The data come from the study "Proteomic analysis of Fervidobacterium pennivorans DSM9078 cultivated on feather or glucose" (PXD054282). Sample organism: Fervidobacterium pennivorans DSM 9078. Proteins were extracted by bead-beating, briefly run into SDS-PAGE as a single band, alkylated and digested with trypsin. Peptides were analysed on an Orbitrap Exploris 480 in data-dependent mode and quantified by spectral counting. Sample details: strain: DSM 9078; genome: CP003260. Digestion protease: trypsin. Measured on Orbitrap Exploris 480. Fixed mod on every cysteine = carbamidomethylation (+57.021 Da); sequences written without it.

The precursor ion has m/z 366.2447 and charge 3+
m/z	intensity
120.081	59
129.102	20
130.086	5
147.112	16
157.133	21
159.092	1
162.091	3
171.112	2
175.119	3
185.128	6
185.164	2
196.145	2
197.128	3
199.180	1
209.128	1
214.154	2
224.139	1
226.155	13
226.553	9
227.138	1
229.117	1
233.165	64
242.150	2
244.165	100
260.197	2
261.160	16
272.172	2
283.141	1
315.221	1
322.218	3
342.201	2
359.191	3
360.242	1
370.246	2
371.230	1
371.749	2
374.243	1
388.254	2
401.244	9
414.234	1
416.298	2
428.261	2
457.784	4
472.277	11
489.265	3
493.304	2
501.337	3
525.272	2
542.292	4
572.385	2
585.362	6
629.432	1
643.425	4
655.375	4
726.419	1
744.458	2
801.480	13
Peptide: QLLVAGVIKR, probability 90%
Calculated mass: 1095.7128 Da
Precursor mass error: -0.5 ppm
Backbone bonds with an ion: 6 of 9
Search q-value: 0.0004
Protein: Transcriptional regulator containing the HTH domain (Ferpe_1503, H9UDH9)
Species: Fervidobacterium pennivorans
Observed mass: 1095.712 Da
Interpreted peaks:
175.119 y1
416.298 y3
572.385 y5
643.425 y6
322.218 y6++
371.749 y7++
242.150 b2
224.139 b2-H2O
214.154 a2
360.242 precursor-H2O+++
Probable co-eluting peptide: LAIGDKIQIK, charge 3, m/z 366.90; its peaks: y1 147.112, b2 185.128, y2 260.197, y3 388.254, y4 501.337, y5 629.432, y6 744.458, y7 801.480